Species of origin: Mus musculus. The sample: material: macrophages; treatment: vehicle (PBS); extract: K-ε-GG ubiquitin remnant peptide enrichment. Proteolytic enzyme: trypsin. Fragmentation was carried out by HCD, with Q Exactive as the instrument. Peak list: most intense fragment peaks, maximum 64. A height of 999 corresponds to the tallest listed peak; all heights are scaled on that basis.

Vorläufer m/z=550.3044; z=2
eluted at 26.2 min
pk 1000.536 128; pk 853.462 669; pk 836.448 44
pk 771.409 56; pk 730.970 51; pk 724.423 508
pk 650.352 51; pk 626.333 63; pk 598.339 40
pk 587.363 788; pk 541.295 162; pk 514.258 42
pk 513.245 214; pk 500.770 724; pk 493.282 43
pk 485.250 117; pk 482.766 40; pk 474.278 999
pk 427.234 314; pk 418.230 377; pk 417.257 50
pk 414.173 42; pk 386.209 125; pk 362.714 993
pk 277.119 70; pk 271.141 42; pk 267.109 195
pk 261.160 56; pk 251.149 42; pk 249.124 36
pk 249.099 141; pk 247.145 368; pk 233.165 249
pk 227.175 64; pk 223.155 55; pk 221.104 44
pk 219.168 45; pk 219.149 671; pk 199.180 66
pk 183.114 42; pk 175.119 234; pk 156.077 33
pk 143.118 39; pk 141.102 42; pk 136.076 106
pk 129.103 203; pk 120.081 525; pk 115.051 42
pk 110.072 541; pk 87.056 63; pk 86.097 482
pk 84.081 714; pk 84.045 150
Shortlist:
#1 VFEHIGK(+114.04)R	99%
Modified residues: a diglycine remnant of ubiquitin on K7 | Chemical formula: C49H78N16O13 | Mass error: +0.7 ppm | Explained intensity: 80% | Measured neutral mass: 1098.594 Da
Peak labels: [(474.278, "y3"), (362.714, "y5(2+)"), (587.363, "y4"), (500.770, "y7(2+)"), (219.149, "a2"), (853.462, "y6"), (110.072, "imm. H"), (120.081, "imm. F"), (724.423, "y5"), (86.097, "imm. L/I"), (418.230, "y6-H2O(2+)"), (247.145, "b2"), (427.234, "y6(2+)"), (175.119, "y1"), (513.245, "b4"), (267.109, "int EH"), (541.295, "prec-H2O(2+)"), (84.045, "imm. E-H2O"), (249.099, "int EH-H2O"), (1000.536, "y7"), (485.250, "a4"), (277.119, "int FE"), (626.333, "b5"), (223.155, "int HI-CO"), (417.257, "y2"), (251.149, "int HI"), (598.339, "a5"), (249.124, "int FE-CO")]